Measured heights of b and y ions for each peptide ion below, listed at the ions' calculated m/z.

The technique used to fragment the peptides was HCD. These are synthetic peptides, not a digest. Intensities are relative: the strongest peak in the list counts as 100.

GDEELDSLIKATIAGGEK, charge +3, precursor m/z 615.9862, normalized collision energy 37
147.113	51	y1
173.056	75	b2
276.155	7	y2
302.098	23	b3
333.177	19	y3
390.198	50	y4
431.141	9	b4
437.753	23	y9++
461.235	73	y5
494.295	10	y10++
550.837	6	y11++
574.320	32	y6
594.353	34	y12++
651.867	39	y13++
675.367	46	y7
708.409	41	y14++
746.404	100	y8
772.930	20	y15++
837.451	5	y16++
850.423	4	b17++
874.499	100	y9
987.583	43	y10
1187.699	9	y12
1302.726	5	y13

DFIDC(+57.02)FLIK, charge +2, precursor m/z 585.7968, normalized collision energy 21
147.113	17	y1
260.197	12	y2
263.103	93	b2
373.281	3	y3
376.187	18	b3
454.749	36	y7++
491.214	4	b4
520.349	4	y4
528.283	6	y8++
680.380	14	y5
795.407	100	y6
798.313	3	b6
908.491	96	y7
911.397	8	b7
1024.481	5	b8

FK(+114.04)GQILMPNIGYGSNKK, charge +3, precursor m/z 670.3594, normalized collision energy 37
147.113	21	y1
275.208	11	y2
389.251	22	y3
390.214	18	b2
476.283	11	y4
515.281	6	b8++
533.304	37	y5
539.288	15	y10++
575.294	35	b4
688.378	80	b5
696.367	29	y6
753.389	100	y7
801.462	38	b6
866.473	29	y8
932.502	24	b7
980.516	28	y9
1077.569	72	y10
1208.609	14	y11